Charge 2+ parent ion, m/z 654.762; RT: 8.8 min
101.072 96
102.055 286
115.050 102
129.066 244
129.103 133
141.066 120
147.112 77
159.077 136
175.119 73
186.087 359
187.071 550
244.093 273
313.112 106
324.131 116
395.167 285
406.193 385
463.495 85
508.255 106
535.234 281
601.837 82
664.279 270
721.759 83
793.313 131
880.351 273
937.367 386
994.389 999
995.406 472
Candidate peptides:
  AGGEGGSEEEGSDK [99%]
Modified residues: none
Calculated monoisotopic mass: 1307.5113 Da
Share of listed intensity explained: 77%
Backbone bonds with an ion: 10 of 13
Protein's organism: Homo sapiens
Stretches of unproven order: A1-G2, G11-D13
Fragment matches:
147.112 y1
406.193 y4
535.234 y5
664.279 y6
793.313 y7
880.351 y8
937.367 y9
994.389 y10
129.066 b2
186.087 b3
129.103 y1-H2O
101.072 a2
115.050 GG internal
159.077 GE-CO internal
187.071 GE internal
244.093 GGE internal
102.055 immonium E

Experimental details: Sampled organism(s): Homo sapiens. Protease: trypsin. Fragmentation: HCD; instrument: Q Exactive.